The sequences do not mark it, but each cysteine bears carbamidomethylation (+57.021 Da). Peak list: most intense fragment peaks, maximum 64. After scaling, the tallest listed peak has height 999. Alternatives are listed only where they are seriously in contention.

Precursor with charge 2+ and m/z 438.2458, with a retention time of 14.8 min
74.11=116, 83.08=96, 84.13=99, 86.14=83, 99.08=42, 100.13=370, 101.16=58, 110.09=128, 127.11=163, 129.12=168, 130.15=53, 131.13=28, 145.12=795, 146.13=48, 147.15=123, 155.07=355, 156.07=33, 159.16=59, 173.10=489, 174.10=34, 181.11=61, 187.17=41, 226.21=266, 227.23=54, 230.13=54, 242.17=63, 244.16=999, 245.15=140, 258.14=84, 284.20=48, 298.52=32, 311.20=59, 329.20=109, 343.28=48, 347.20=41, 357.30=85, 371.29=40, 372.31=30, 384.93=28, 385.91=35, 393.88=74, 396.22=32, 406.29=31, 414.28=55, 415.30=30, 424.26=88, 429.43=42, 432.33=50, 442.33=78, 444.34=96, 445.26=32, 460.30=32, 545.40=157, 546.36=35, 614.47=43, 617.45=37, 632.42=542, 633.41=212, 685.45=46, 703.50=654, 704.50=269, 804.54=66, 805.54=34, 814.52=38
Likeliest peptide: ATASTSLPK
Probability: 0.99
Calculated monoisotopic mass: 874.4760 Da | Precursor error: +1.2 ppm | Intensity explained: 67% | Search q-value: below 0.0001 | Species: Toxoplasma gondii | Observed mass: 874.477 Da | Order taken from the database: L7-P8
Fragment assignments:
* 147.15 = y1
* 357.30 = y3
* 444.34 = y4
* 545.40 = y5
* 632.42 = y6
* 703.50 = y7
* 804.54 = y8
* 173.10 = b2
* 432.33 = b5
* 129.12 = y1-H2O
* 685.45 = y7-H2O
* 155.07 = b2-H2O
* 414.28 = b5-H2O
* 145.12 = a2
* 226.21 = b3-H2O or y2-H2O
* 244.16 = y2 or b3
* 86.14 = immonium L/I
* 445.26 = y4 13C
* 546.36 = y5 13C
* 633.41 = y6 13C
* 704.50 = y7 13C
* 805.54 = y8 13C

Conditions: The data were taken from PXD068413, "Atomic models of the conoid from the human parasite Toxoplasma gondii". The specimen is from Toxoplasma gondii. The enzyme used for digestion was trypsin. Instrument = Orbitrap Eclipse. MS2 resolution: low (0.5 m/z tolerance).